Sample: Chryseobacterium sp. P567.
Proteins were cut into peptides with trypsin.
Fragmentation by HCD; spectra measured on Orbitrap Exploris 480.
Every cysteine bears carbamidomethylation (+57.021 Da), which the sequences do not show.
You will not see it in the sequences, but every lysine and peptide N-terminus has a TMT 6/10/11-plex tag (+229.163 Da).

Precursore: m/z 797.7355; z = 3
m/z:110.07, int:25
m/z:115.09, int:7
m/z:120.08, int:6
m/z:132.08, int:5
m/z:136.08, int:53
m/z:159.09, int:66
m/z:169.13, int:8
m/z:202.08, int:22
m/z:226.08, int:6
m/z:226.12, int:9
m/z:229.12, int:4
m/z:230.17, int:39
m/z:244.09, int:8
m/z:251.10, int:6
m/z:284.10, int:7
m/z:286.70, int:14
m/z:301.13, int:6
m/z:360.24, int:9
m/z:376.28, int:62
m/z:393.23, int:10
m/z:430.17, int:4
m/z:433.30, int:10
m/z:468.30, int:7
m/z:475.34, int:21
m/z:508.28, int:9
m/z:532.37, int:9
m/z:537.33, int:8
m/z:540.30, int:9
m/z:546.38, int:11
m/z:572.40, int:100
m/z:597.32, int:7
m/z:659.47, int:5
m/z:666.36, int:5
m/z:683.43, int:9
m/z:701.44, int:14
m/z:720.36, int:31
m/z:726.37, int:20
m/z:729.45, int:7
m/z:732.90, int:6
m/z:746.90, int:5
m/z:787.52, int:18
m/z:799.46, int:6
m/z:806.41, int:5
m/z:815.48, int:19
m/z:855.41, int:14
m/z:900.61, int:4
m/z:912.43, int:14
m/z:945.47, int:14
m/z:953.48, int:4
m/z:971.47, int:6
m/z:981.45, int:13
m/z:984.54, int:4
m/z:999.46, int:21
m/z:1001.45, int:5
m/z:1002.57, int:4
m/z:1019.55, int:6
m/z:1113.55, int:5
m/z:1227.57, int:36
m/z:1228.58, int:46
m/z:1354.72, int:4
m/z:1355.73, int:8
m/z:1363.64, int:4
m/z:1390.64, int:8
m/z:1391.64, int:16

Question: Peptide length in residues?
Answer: Its length is 16 residues.

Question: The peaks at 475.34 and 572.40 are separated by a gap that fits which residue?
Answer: Delta = 97.06; match: proline (P) (residue mass 97.05).

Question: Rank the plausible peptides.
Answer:
1. YFGEEGSIDYWNEPVK (0.99)

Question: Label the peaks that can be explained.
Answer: y3 572.40; imm(W) 159.09; y1 376.28; imm(Y) 136.08; b9 isotope 1228.58; cleaved tag 230.17; b9 1227.57; b7 999.46; y2 475.34; b4 726.37; y5 815.48; b5 855.41; y3^2 286.70; y4 701.44; b6 912.43; b7-H2O 981.45; b1 393.23; y4-H2O 683.43; b2 540.30; b10 1390.64; internal NE 244.09; b3 597.32; a7 971.47; internal WN 301.13; imm(F) 120.08; internal NE-H2O 226.08; y6-NH3 984.54; internal ID 229.12; internal WNE 430.17

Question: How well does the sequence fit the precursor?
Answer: Calc. m/z 797.7352, error +0.4 ppm.

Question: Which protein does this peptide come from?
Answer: OmpA family protein (EG352_08080, A0AAD0YV31, Chryseobacterium indologenes), residues 157 to 172.

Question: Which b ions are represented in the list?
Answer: b1, b2, b3, b4, b5, b6, b7, b9 and b10.

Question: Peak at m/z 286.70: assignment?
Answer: Peak m/z 286.70 -> y3^2: the last 3 residues (PVK), charge 2+.